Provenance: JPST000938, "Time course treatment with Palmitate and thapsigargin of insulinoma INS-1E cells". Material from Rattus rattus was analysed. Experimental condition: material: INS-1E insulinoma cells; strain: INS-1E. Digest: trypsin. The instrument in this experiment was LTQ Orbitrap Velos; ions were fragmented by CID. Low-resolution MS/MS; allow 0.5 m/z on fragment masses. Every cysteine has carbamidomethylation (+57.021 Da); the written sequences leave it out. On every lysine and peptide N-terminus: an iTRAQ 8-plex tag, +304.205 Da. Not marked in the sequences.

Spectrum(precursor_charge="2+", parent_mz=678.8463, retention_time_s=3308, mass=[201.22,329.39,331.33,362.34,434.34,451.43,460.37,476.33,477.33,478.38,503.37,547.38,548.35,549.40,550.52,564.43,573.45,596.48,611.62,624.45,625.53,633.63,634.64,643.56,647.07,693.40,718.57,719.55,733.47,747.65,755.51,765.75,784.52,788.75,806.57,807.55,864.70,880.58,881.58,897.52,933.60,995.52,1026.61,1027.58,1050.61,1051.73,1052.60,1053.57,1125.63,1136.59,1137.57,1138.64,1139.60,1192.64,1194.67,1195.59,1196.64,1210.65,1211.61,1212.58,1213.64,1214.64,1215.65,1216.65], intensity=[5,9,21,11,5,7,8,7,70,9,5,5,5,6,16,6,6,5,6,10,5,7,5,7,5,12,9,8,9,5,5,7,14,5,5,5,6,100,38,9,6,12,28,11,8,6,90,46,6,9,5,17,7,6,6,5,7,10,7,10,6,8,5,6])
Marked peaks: 331.33 y3 | 460.37 y4 | 573.45 y5 | 733.47 y6 | 880.58 y7 | 995.52 y8 | 362.34 b1 | 477.33 b2 | 624.45 b3 | 784.52 b4 | 897.52 b5 | 1026.61 b6 | 1125.63 b7 | 596.48 a3 | 478.38 b2 M+1 | 625.53 b3 M+1 | 881.58 y7 M+1 | 1027.58 b6 M+1
Call: GDFCIQ[+0.9840]VGR, 99%
Mods: deamidation on Q6
Molecular formula: C51[13C]7H93N16[15N]O18S
Monoisotopic mass: 1355.6810 Da
Mass error: -2.2 ppm
Neutral mass: 1355.678 Da
Order not fixed by the main ion series: G8-R9